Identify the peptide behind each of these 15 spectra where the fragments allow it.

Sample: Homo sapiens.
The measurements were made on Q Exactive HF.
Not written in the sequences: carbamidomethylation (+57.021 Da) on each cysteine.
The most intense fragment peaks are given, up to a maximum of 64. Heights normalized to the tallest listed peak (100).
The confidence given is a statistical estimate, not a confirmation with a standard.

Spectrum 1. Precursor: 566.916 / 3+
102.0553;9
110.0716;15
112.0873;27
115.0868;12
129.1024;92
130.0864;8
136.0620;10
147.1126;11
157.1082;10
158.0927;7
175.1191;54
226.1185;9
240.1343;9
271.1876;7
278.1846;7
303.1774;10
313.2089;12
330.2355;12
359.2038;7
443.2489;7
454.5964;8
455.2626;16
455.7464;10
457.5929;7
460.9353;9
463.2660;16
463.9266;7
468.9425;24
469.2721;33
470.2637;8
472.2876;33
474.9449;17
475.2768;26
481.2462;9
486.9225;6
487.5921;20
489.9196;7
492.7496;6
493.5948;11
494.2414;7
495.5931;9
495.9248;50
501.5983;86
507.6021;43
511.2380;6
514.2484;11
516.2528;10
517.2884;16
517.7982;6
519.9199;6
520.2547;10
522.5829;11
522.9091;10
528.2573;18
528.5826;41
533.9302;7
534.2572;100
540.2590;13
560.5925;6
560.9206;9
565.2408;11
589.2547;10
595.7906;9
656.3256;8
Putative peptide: unknown

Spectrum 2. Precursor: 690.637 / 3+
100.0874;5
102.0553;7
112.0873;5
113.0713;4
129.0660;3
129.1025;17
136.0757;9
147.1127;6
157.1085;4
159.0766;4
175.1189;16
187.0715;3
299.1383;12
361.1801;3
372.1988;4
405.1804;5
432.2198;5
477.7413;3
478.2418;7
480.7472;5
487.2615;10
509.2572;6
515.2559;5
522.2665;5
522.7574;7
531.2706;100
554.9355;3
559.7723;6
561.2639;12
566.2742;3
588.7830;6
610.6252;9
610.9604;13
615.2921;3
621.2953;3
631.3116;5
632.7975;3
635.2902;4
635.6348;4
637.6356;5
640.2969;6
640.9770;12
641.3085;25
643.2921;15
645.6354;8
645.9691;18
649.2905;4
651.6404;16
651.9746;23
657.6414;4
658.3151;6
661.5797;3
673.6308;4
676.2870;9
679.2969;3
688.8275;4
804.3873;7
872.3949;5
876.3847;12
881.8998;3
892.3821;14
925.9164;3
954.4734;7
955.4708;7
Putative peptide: unassigned

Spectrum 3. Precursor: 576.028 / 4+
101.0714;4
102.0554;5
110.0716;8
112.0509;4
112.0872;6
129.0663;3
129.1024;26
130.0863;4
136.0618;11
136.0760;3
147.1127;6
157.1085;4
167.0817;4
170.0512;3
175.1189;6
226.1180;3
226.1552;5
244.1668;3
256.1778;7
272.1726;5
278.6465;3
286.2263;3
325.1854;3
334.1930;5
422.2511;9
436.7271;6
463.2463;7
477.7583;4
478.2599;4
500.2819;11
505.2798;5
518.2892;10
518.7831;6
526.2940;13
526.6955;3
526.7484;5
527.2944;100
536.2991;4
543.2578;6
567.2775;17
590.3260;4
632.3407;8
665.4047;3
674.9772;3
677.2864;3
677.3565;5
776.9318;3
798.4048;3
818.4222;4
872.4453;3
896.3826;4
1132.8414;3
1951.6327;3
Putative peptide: no reliable match

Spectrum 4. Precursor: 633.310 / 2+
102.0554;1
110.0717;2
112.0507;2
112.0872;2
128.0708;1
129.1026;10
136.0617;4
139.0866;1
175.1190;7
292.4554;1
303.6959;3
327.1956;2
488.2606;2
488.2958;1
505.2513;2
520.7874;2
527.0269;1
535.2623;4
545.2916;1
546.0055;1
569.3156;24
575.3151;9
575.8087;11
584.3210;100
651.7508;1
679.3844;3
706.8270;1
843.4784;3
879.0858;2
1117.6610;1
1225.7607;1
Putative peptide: no confident match

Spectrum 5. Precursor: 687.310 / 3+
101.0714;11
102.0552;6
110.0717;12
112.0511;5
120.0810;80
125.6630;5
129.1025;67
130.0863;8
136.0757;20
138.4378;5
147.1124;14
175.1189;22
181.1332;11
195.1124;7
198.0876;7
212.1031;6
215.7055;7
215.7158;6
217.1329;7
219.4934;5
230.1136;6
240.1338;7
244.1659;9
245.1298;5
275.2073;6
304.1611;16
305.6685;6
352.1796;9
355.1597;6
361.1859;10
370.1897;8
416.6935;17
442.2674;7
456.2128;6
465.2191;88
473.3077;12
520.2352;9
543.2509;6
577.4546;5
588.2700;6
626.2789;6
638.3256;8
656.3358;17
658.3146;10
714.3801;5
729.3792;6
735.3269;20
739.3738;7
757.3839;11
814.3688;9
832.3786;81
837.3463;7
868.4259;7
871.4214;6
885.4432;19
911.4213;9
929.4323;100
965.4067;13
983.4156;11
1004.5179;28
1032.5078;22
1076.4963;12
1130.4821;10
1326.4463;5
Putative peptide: unknown

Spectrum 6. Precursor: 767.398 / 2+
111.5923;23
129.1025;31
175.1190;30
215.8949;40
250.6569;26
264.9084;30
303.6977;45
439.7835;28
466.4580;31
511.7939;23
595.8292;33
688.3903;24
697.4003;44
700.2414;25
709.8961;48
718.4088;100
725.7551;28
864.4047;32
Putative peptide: unknown

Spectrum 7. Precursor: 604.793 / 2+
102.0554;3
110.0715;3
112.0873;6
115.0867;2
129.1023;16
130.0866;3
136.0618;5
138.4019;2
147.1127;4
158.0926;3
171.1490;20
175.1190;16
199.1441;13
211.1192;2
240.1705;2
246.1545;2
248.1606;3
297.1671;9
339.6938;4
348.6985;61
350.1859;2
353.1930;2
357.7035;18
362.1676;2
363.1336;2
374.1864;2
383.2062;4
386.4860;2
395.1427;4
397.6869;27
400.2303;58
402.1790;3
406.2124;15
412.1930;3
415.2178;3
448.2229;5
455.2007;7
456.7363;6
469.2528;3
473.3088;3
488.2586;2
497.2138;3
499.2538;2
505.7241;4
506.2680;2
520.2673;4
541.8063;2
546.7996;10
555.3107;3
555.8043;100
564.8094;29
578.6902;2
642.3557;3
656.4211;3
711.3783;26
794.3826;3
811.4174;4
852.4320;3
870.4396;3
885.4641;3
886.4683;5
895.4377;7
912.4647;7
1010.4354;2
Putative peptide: S[Phospho]RSRSRSHR
Match probability: 75%
Competing matches: SRS[Phospho]RSRSHR 15%; SRSRS[Phospho]RSHR 5%
The fragments leave the site open.
Ions assigned (best match):
102.0554;3 unknown
110.0715;3 immonium H
112.0873;6 immonium R-NH3
115.0867;2 unknown
129.1023;16 unknown
130.0866;3 unknown
136.0618;5 unknown
138.4019;2 unknown
147.1127;4 unknown
158.0926;3 y1-NH3
171.1490;20 unknown
175.1190;16 y1
199.1441;13 unknown
211.1192;2 unknown
240.1705;2 unknown
246.1545;2 unknown
248.1606;3 unknown
297.1671;9 unknown
339.6938;4 unknown
348.6985;61 unknown
350.1859;2 unknown
353.1930;2 unknown
357.7035;18 unknown
362.1676;2 unknown
363.1336;2 unknown
374.1864;2 unknown
383.2062;4 unknown
386.4860;2 unknown
395.1427;4 unknown
397.6869;27 unknown
400.2303;58 b7-H3PO4²⁺
402.1790;3 unknown
406.2124;15 unknown
412.1930;3 unknown
415.2178;3 unknown
448.2229;5 unknown
455.2007;7 unknown
456.7363;6 unknown
469.2528;3 b4-H3PO4
473.3088;3 unknown
488.2586;2 unknown
497.2138;3 unknown
499.2538;2 unknown
505.7241;4 unknown
506.2680;2 unknown
520.2673;4 unknown
541.8063;2 unknown
546.7996;10 unknown
555.3107;3 y4
555.8043;100 parent-H3PO4²⁺
564.8094;29 unknown
578.6902;2 unknown
642.3557;3 y5
656.4211;3 unknown
711.3783;26 unknown
794.3826;3 unknown
811.4174;4 unknown
852.4320;3 unknown
870.4396;3 unknown
885.4641;3 y7
886.4683;5 unknown
895.4377;7 unknown
912.4647;7 unknown
1010.4354;2 unknown

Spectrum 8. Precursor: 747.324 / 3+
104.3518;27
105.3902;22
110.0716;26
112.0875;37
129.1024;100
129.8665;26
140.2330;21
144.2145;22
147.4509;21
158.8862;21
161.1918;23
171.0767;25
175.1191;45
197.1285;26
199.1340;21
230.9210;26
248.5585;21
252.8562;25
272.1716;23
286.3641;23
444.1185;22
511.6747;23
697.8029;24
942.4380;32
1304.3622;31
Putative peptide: unknown

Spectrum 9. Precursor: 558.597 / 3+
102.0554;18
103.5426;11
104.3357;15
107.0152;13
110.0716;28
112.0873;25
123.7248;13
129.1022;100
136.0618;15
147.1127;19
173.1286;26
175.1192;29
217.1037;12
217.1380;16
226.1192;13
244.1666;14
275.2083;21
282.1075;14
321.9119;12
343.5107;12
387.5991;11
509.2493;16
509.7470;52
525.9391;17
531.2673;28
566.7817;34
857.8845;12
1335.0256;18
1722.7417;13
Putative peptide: no confident match

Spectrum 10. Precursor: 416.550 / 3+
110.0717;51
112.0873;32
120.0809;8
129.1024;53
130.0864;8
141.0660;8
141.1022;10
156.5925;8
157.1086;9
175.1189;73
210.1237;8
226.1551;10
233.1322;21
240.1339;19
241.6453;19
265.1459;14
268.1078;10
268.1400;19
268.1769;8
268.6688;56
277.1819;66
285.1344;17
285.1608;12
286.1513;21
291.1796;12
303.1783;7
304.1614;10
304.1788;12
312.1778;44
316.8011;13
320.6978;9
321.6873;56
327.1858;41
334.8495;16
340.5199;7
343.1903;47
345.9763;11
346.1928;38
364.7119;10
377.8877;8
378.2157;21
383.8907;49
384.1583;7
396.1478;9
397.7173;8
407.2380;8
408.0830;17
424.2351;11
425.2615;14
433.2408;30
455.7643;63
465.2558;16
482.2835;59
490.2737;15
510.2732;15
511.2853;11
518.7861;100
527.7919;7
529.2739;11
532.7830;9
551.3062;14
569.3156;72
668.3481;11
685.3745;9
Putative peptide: KRQS[Phospho]VSGLHR
Match probability: 99%
Ions assigned:
110.0717;51 immonium H
112.0873;32 immonium R-NH3
120.0809;8 unknown
129.1024;53 unknown
130.0864;8 unknown
141.0660;8 unknown
141.1022;10 unknown
156.5925;8 y2²⁺
157.1086;9 y1-H2O
175.1189;73 y1
210.1237;8 unknown
226.1551;10 unknown
233.1322;21 y4-NH3²⁺
240.1339;19 unknown
241.6453;19 y4²⁺
265.1459;14 unknown
268.1078;10 unknown
268.1400;19 unknown
268.1769;8 b2-NH3
268.6688;56 unknown
277.1819;66 unknown
285.1344;17 unknown
285.1608;12 y5²⁺
286.1513;21 unknown
291.1796;12 b5-H3PO4²⁺
303.1783;7 unknown
304.1614;10 unknown
304.1788;12 unknown
312.1778;44 y2
316.8011;13 unknown
320.6978;9 unknown
321.6873;56 unknown
327.1858;41 unknown
334.8495;16 unknown
340.5199;7 unknown
343.1903;47 unknown
345.9763;11 unknown
346.1928;38 unknown
364.7119;10 unknown
377.8877;8 unknown
378.2157;21 unknown
383.8907;49 parent-H3PO4³⁺
384.1583;7 unknown
396.1478;9 unknown
397.7173;8 unknown
407.2380;8 unknown
408.0830;17 unknown
424.2351;11 unknown
425.2615;14 y3
433.2408;30 unknown
455.7643;63 unknown
465.2558;16 y4-NH3
482.2835;59 y4
490.2737;15 unknown
510.2732;15 unknown
511.2853;11 y9-H3PO4²⁺
518.7861;100 unknown
527.7919;7 unknown
529.2739;11 unknown
532.7830;9 unknown
551.3062;14 y5-H2O
569.3156;72 y5
668.3481;11 unknown
685.3745;9 unknown

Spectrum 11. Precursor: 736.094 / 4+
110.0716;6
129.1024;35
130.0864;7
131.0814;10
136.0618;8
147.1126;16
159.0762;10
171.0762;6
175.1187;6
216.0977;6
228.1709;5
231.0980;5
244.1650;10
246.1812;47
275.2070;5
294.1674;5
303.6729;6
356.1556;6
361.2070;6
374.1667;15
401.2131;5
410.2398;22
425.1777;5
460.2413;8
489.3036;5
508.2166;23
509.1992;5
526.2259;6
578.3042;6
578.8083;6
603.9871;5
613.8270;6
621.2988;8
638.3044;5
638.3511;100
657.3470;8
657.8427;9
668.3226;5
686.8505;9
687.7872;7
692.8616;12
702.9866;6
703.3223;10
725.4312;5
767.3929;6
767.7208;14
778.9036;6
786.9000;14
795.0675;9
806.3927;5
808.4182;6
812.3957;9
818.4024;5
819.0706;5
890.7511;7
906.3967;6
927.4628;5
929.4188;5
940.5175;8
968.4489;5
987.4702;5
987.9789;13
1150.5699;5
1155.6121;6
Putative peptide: ASNTST[Phospho]PTKGNTETSASASQTNHVKDVK
Match probability: 65%
Competing matches: ASNTS[Phospho]TPTKGNTETSASASQTNHVKDVK 20%; ASNTSTPT[Phospho]KGNTETSASASQTNHVKDVK 10%; ASNT[Phospho]STPTKGNTETSASASQTNHVKDVK 5%
The fragments leave the site open.
Ions assigned (best match):
110.0716;6 immonium H
129.1024;35 y1-H2O
130.0864;7 y1-NH3
131.0814;10 a2
136.0618;8 unknown
147.1126;16 y1
159.0762;10 b2
171.0762;6 unknown
175.1187;6 unknown
216.0977;6 unknown
228.1709;5 y2-H2O
231.0980;5 unknown
244.1650;10 unknown
246.1812;47 y2
275.2070;5 unknown
294.1674;5 unknown
303.6729;6 unknown
356.1556;6 b4-H2O
361.2070;6 y3
374.1667;15 b4
401.2131;5 internal-TKGN
410.2398;22 unknown
425.1777;5 unknown
460.2413;8 unknown
489.3036;5 y4
508.2166;23 internal-T[Phospho]PTK
509.1992;5 unknown
526.2259;6 unknown
578.3042;6 y10²⁺
578.8083;6 y10²⁺ M+1
603.9871;5 unknown
613.8270;6 y11²⁺
621.2988;8 unknown
638.3044;5 unknown
638.3511;100 unknown
657.3470;8 y12²⁺
657.8427;9 y12²⁺ M+1
668.3226;5 unknown
686.8505;9 unknown
687.7872;7 unknown
692.8616;12 y13²⁺
702.9866;6 unknown
703.3223;10 unknown
725.4312;5 y6
767.3929;6 y22³⁺
767.7208;14 y22³⁺ M+1
778.9036;6 unknown
786.9000;14 y15²⁺
795.0675;9 unknown
806.3927;5 unknown
808.4182;6 unknown
812.3957;9 unknown
818.4024;5 unknown
819.0706;5 unknown
890.7511;7 unknown
906.3967;6 unknown
927.4628;5 b10-H3PO4
929.4188;5 unknown
940.5175;8 y8
968.4489;5 unknown
987.4702;5 y19²⁺
987.9789;13 unknown
1150.5699;5 y22²⁺
1155.6121;6 y10

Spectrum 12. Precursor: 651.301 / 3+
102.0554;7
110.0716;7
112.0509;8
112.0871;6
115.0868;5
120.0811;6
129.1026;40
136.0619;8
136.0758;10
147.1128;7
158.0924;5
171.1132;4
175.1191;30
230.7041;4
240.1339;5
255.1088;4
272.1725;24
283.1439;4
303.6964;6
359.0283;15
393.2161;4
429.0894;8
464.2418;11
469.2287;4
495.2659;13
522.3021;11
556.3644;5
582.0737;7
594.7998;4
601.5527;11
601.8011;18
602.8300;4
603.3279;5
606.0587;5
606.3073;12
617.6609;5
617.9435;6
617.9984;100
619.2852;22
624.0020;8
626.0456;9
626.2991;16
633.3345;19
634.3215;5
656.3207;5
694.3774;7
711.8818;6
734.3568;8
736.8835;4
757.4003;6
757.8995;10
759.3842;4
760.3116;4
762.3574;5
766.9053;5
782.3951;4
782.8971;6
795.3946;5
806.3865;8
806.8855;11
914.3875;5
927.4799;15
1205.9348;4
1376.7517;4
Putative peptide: no reliable match

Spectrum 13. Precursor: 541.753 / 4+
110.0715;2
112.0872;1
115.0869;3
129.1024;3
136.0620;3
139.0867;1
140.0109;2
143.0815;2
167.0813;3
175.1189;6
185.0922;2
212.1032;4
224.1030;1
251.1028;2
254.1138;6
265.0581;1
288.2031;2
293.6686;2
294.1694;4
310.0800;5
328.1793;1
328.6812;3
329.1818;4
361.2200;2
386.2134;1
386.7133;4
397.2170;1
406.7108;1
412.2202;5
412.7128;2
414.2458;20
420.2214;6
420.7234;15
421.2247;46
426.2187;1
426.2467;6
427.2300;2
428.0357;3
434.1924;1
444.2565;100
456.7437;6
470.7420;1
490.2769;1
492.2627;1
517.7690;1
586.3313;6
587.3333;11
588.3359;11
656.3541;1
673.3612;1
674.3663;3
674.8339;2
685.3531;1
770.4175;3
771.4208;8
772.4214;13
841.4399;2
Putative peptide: no reliable match

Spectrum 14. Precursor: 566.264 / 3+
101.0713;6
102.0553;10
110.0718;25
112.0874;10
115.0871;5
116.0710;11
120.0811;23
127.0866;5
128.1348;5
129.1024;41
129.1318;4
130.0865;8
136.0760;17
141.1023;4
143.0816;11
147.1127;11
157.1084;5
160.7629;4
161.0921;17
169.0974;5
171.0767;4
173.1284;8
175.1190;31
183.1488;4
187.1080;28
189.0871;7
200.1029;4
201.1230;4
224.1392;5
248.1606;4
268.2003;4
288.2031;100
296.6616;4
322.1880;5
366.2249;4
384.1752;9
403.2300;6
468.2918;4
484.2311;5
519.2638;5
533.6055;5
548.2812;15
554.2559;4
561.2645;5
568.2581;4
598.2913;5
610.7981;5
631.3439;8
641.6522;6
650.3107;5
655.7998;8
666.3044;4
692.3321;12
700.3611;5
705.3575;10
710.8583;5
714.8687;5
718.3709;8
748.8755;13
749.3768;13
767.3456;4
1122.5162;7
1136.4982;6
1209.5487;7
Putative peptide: none found

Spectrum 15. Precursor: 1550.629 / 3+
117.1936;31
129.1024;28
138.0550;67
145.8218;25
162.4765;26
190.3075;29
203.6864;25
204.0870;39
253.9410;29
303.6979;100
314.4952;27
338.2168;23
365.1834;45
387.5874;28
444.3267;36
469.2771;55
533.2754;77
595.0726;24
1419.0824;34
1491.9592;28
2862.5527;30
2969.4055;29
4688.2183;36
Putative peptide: no peptide assigned